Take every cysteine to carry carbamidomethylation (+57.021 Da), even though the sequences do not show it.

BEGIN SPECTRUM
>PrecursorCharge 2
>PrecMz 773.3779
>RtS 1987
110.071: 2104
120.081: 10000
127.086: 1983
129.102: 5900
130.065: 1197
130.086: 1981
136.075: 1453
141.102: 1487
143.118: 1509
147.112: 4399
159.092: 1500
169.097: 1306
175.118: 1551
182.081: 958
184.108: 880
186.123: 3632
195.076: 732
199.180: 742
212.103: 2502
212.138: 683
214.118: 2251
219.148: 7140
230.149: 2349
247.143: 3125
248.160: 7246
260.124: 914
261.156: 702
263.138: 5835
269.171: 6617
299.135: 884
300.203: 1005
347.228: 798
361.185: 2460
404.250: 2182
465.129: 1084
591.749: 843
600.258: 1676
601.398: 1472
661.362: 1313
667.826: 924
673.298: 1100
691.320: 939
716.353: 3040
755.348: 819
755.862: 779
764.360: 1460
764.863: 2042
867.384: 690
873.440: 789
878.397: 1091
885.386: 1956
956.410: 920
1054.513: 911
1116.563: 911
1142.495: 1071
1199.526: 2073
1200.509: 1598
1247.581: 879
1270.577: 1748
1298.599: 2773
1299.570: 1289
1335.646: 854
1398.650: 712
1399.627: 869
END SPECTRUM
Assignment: NPSMSRPDAWGVTK
Certainty: 0.99
Other contenders: none in contention
Elemental formula: C66H104N20O21S
Explained intensity: 44%
Bonds covered: 11 of 13
Precursor neutral mass: 1544.741 Da
Termini: one end was not made by the enzyme
Stretches of unproven order: S5-R6, P7-D8
Fragment matches:
y1-18	129.102
y1-17	130.086
y1	147.112
immonium W	159.092
a2	184.108
b2-17	195.076
b2	212.103
y2-18	230.149
y2	248.160
b3	299.135
y3	347.228
y4	404.250
b11-17(2+)	591.749
b11(2+)	600.258
y6	661.362
y12(2+)	667.826
b6	673.298
b13-18(2+)	691.320
y13(2+)	716.353
prec-18(2+)	764.360
prec-17(2+)	764.863
b8-18	867.384
y8	873.440
b8	885.386
b9	956.410
y10	1116.563
b10	1142.495
b11	1199.526
b12	1298.599
b13	1399.627

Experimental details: Experimental condition: material: liver. Enzyme: trypsin. The experiment used HCD for fragmentation.